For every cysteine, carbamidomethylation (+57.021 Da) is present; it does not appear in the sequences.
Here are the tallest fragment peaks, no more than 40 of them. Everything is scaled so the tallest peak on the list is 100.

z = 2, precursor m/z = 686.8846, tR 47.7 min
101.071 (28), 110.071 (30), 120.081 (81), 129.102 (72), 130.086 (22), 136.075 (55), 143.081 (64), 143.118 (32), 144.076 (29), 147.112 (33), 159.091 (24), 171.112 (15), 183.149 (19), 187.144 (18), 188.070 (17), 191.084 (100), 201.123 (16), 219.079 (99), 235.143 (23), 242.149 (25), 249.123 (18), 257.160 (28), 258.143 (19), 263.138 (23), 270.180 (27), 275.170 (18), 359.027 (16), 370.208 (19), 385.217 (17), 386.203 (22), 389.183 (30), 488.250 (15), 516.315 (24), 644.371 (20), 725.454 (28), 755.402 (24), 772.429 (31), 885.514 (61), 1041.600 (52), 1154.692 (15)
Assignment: SMLGVIQQLQQK
Confidence: 0.99
Calculated mass: 1371.7544 Da
Precursor error: +0.2 ppm
Explained intensity: 65%
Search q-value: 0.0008
Neutral mass: 1371.755 Da
Specificity: one end was not made by the enzyme
Residues the ladder does not order: S1-M2, L9-Q10
Fragment ions:
mz,ion
147.11,y1 +K
275.17,y2 +Q
516.32,y4 +LQ
644.37,y5 +Q
772.43,y6 +Q
885.51,y7 +I
1041.60,y9 +GV
1154.69,y10 +L
219.08,b2 +SM
389.18,b4 +LG
488.25,b5 +V
129.10,y1-H2O
130.09,y1-NH3
257.16,y2-H2O
258.14,y2-NH3
385.22,y3-H2O
386.20,y3-NH3
755.40,y6-NH3
191.08,a2
143.12,int LG-CO
171.11,int LG
242.15,int IQ
270.18,int LGV
370.21,int IQQ
101.07,immonium Q

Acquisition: Runs compare knockout and wild-type samples across two acquisition batches. The later batch pairs liver and lung samples from individual knockout and wild-type animals; the earlier batch splits samples into H and L groups. Recorded for this sample: material: liver. Peptides were generated by digestion with trypsin. Tandem mass spectra were obtained by HCD.